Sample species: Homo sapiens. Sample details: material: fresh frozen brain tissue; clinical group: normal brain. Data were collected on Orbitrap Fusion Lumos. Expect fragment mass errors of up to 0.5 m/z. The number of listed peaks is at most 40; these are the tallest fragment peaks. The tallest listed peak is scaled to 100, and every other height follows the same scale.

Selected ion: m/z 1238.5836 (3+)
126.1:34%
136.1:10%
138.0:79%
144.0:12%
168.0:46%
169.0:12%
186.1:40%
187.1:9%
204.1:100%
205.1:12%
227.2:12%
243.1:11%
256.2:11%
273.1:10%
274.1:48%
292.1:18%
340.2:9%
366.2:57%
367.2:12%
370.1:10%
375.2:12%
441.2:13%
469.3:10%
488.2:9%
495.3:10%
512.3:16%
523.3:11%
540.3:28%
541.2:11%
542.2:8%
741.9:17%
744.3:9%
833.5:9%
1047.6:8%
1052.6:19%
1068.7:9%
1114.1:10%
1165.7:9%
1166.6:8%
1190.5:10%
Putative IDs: none found
Measured neutral mass: 3712.729 Da